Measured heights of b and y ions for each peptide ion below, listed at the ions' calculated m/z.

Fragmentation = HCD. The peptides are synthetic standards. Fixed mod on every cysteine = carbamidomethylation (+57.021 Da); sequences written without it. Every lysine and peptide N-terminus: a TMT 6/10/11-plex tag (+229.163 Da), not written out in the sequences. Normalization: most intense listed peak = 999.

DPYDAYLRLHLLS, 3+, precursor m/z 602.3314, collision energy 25
110.07 30 immonium H
219.13 160 y2
332.22 30 y3
345.20 50 b1
442.25 10 b2
469.28 30 y4
543.33 120 y9++
612.32 50 b8++
668.86 150 b9++
720.34 120 b4
730.90 40 y12++
737.39 999 b10++
791.38 50 b5
793.93 679 b11++
850.47 20 b12++
851.55 30 y7
954.44 20 b6
1014.61 10 y8
1085.65 10 y9

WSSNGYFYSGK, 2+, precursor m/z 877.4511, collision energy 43
376.28 549 y1
416.25 869 b1
433.30 819 y2
503.28 689 b2
520.33 999 y3
590.31 360 b3
683.39 619 y4
704.36 430 b4
761.38 839 b5
830.46 430 y5
924.44 490 b6
1050.55 280 y7
1071.51 250 b7
1338.65 150 y10

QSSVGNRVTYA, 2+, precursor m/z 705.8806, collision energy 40
253.12 480 y2
358.23 979 b1
445.26 460 b2
479.77 969 b7++
532.29 909 b3
579.83 190 b9++
609.34 140 y5
631.36 999 b4
661.36 140 b10++
688.38 559 b5
723.38 90 y6
780.40 290 y7
802.43 400 b6
879.47 220 y8
966.50 330 y9
1053.53 659 y10

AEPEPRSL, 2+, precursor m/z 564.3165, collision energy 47
132.10 60 y1
219.13 70 y2
301.21 450 b1
375.24 40 y3
430.25 999 b2
455.25 380 b6++
472.29 999 y4
527.30 190 b3
656.35 420 b4
698.38 250 y6
827.43 20 y7

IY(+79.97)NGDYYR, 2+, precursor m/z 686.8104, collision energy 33
175.12 500 y1
338.18 120 y2
343.25 180 b1
501.25 999 y3
586.28 50 b2
616.27 30 y4
673.29 40 y5
700.33 70 b3
757.35 50 b4
787.34 30 y6
872.38 869 b5
1030.37 100 y7
1035.44 250 b6
1198.50 150 b7

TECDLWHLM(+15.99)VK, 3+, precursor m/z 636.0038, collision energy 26
368.24 120 y4++
376.28 549 y1
436.76 599 y5++
460.26 60 b2
475.34 340 y2
529.80 170 y6++
586.27 999 b7++
622.38 669 y3
642.82 689 b8++
716.33 310 b9++
723.88 50 y9++
735.32 529 b4
735.46 529 y4
765.87 150 b10++
848.40 539 b5
872.52 150 y5
1034.48 809 b6
1171.54 50 b7

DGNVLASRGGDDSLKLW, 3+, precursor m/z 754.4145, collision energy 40
205.10 100 y1
318.18 40 y2
345.20 390 b1
402.22 90 b2
516.26 619 b3
521.80 170 b8++
550.31 20 b9++
615.33 769 b4
636.33 649 b11++
675.44 200 y3
693.84 999 b12++
728.41 410 b5
731.90 30 y11++
737.36 100 b13++
767.41 40 y12++
788.52 60 y4
793.90 80 b14++
799.45 240 b6
823.96 40 y13++
873.49 30 y14++
875.56 350 y5
886.48 110 b7
930.51 20 y15++
959.02 230 y16++
990.58 170 y6
1162.63 40 y8
1219.65 110 y9
1271.65 30 b11
1386.68 50 b12
1586.80 30 b14

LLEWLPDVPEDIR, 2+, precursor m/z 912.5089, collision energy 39
175.12 170 y1
288.20 999 y2
343.25 300 b1
403.23 50 y3
456.34 180 b2
585.38 440 b3
629.33 90 y5
728.39 410 y6
771.46 280 b4
843.42 10 y7
884.54 220 b5
940.47 140 y8
1053.56 40 y9
1096.62 110 b7
1195.69 30 b8
1239.64 60 y10
1368.68 30 y11
1481.76 30 y12